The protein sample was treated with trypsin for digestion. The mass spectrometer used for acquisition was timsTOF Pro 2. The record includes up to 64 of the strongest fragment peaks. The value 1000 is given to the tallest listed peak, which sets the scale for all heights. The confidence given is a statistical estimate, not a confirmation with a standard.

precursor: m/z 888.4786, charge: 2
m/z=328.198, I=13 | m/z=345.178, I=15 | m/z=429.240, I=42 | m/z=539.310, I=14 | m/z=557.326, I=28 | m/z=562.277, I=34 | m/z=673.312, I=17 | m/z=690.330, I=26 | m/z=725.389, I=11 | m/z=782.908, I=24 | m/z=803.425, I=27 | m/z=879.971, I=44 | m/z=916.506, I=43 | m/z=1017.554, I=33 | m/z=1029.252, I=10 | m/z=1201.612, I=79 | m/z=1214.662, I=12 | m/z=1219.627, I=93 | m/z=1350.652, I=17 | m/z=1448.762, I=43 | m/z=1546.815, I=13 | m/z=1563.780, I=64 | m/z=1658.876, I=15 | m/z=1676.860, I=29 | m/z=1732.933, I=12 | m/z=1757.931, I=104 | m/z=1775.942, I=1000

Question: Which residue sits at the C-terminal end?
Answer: Lysine (K).

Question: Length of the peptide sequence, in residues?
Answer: The peptide is 15 residues long.

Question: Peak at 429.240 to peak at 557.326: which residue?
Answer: The two peaks differ by 128.086; this matches lysine (K), residue mass 128.095.

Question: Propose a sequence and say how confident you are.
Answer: VLDTKW[+15.9949]TLLQEQGTK
Reliability: fairly confident, 90%

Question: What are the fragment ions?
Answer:
- 429.240: b4
- 539.310: b5-H2O
- 557.326: b5
- 562.277: y5
- 673.312: y6-NH3
- 690.330: y6
- 803.425: y7
- 879.971: parent-NH3++
- 916.506: y8
- 1017.554: y9
- 1201.612: y10-H2O
- 1214.662: b10
- 1219.627: y10
- 1448.762: y12
- 1563.780: y13
- 1658.876: y14-H2O
- 1676.860: y14
- 1775.942: parent